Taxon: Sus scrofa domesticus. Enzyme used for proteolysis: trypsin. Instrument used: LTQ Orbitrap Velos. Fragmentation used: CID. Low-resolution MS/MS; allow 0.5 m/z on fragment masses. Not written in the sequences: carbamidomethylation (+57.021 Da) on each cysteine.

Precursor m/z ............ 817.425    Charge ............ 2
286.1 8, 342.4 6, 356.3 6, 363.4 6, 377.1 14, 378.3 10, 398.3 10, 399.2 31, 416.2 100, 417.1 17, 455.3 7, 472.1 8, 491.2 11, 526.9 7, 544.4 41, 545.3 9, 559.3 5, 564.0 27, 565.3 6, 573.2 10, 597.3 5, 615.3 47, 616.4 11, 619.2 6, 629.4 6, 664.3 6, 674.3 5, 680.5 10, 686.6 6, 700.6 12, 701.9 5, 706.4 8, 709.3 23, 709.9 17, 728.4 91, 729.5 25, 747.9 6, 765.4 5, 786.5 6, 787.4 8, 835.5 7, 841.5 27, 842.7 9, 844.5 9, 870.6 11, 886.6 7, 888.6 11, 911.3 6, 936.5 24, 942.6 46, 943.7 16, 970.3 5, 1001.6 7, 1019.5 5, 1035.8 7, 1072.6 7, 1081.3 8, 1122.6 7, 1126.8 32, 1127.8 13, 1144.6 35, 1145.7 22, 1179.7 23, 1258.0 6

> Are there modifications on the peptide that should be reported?
Yes. Modification list: oxidation on W5.

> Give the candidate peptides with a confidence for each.
  TDCIW(ox)TILAKPGSR, probability 90%

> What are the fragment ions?
b3 377.1, y4-H2O 398.3, y4-NH3 399.2, y4 416.2, y4 iso1 417.1, y5 544.4, y5 iso1 545.3, y10-H2O^2 564.0, y10^2 573.2, y6-H2O 597.3, y6 615.3, y6 iso1 616.4, y11^2 629.4, a5 664.3, b5-H2O 674.3, y12-H2O^2 700.6, y12^2 709.3, y7 728.4, y7 iso1 729.5, a6 765.4, y8 841.5, y8 iso1 842.7, y9 942.6, y9 iso1 943.7, b8-H2O 1001.6, b8 1019.5, b9-H2O 1072.6, y10 1144.6, y10 iso1 1145.7